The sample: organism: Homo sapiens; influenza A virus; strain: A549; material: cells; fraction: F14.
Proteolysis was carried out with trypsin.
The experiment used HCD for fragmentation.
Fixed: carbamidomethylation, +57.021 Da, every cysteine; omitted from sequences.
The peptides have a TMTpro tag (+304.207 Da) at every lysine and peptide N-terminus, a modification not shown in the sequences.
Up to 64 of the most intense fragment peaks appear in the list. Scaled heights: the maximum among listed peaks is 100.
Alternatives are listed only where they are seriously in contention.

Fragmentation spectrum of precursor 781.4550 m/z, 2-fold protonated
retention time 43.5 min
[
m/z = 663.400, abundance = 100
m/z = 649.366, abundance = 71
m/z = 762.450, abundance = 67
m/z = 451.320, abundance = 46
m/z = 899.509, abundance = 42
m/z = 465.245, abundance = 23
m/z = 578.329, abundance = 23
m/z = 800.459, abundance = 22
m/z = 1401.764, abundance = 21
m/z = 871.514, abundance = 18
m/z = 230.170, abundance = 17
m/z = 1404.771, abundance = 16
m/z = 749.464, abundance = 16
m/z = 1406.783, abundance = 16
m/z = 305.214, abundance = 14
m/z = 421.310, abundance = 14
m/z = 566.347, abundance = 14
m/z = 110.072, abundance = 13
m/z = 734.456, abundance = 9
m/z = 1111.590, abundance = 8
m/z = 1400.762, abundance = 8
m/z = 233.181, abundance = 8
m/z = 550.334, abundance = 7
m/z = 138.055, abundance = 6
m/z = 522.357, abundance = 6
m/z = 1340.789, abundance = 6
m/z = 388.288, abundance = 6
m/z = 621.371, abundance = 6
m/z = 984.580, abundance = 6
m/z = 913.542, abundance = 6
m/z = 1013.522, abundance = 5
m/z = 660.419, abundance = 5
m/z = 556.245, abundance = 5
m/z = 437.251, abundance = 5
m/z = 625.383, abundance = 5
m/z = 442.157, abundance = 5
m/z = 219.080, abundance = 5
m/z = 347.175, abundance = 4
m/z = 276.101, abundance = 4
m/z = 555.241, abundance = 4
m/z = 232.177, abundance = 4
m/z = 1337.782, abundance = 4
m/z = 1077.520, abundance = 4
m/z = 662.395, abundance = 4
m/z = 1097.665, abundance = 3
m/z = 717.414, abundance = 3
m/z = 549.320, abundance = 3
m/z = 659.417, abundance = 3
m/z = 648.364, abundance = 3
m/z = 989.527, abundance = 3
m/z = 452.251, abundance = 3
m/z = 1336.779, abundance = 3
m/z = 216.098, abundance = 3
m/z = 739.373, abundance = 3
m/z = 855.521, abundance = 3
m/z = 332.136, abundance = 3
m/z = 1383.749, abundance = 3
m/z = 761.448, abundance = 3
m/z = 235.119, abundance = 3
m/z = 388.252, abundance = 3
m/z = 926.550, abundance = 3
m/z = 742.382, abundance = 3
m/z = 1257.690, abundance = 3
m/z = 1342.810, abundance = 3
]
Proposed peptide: CLAIHPDK
Conf.: confident
Mods: only the fixed ones; Molecular formula: C57[13C]14H118N14[15N]4O18S; Calculated monoisotopic mass: 1560.8943 Da; Backbone bonds with an ion: 7 of 7; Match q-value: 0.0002; Protein: Echinoderm microtubule-associated protein-like 4 (EML4, Q9HC35); Residues: 314-321; Species: Homo sapiens; Measured neutral mass: 1560.895 Da
Peak labels: y3 at 663.400, b3 at 649.366, b4 at 762.450, y1 at 451.320, b5 at 899.509, b1 at 465.245, b2 at 578.329, y4 at 800.459, a5 at 871.514, cleaved tag at 305.214, y2 at 566.347, imm H at 110.072, a4 at 734.456, b7 at 1111.590, a2 at 550.334, a3 at 621.371, y6 at 984.580, y5 at 913.542, a1 at 437.251, y7 at 1097.665, y2-NH3 at 549.320, int(HP) at 235.119